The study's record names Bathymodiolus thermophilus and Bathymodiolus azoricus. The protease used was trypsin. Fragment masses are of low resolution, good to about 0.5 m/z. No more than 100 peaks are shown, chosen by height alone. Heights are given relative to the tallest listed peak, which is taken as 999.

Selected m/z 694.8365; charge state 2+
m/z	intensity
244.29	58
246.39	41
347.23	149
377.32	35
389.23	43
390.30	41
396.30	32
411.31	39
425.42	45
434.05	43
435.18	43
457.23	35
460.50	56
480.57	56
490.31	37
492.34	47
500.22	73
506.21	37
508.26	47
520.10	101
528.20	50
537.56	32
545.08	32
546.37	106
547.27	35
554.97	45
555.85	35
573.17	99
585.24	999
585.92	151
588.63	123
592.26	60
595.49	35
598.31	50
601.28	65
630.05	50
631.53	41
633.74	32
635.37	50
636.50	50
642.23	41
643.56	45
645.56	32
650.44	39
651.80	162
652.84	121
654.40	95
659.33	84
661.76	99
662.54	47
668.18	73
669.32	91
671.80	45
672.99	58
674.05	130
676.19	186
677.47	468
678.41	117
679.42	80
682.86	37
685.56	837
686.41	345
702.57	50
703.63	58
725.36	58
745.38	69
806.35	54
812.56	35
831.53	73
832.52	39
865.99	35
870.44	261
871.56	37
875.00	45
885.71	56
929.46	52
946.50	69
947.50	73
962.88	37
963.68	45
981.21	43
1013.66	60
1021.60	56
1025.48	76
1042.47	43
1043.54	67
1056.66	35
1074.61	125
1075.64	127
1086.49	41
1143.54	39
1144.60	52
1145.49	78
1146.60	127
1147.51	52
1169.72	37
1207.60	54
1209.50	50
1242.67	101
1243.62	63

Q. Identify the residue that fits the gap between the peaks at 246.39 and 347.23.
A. Here the gap is 100.84, a match for threonine (T) with its residue mass of 101.05.

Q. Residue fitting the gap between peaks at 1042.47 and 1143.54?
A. Difference 101.07, in line with threonine (T) (residue mass 101.05).

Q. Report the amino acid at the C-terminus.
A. Lysine, symbol K.

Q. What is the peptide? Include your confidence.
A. NEAQDENQITVK (prob. 0.99)

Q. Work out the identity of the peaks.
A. p-H2O^2+ (685.56); y3 (347.23); y9 (1074.61); y5 (588.63); b11 (1242.67); b6-H2O (669.32); a6 (659.33); b9-NH3 (1025.48); y7 (831.53); y8 (946.50); b11 iso1 (1243.62); b2 (244.29); y4 (460.50); y6 (702.57); b9 (1042.47); y2 (246.39); y7 iso1 (832.52); b10 (1143.54); y9-H2O (1056.66)